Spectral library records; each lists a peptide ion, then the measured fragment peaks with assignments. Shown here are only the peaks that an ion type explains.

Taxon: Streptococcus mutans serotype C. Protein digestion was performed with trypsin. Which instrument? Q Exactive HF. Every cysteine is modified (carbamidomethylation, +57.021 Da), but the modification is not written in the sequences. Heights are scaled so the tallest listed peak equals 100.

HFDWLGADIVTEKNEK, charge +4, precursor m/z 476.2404
147.1125 43 y1
159.0916 16 immonium W
257.1400 16 a2
285.1341 25 b2
382.1499 36 b3-H2O
390.1972 18 y3
400.1597 26 b3
518.2885 18 y4
558.2462 19 a4
573.8087 100 y10++
586.2394 47 b4
602.3081 15 y11++
748.3829 58 y6
847.4537 48 y7
1146.6091 53 y10
Confidence: high

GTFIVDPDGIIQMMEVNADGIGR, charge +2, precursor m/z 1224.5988
175.1190 4 y1
213.0869 4 internal DP
232.1400 10 y2
233.1647 16 internal FI-CO
261.1596 8 internal FI
270.1076 10 internal PDG
288.1336 72 b3-H2O
306.1441 34 b3
328.1869 5 internal IVD
383.1914 12 internal PDGI
385.1358 5 internal DPDG
391.2323 18 a4
402.2450 68 y4
419.2277 26 b4
475.2531 5 internal FIVD
490.3048 5 a5
496.2748 6 internal PDGII
517.2745 7 y5
518.2963 7 b5
588.3113 8 y6
615.3110 3 b6-H2O
633.3223 3 b6
702.3512 22 y7
801.4207 18 y8
902.4223 3 b9
908.4310 3 y17++
930.4620 15 y9
997.4897 3 b10-H2O
1015.5001 7 b10
1061.5035 26 y10
1192.5428 28 y11
1302.5811 4 y12-H2O
1303.5829 11 y12-NH3
1320.5996 33 y12
1433.6835 49 y13
1603.7904 36 y15
1718.8208 8 y16
1798.8478 7 y17-NH3
1815.8793 100 y17
1913.8977 5 b18-H2O
1930.9065 29 y18
2029.9630 13 y19
Confidence: high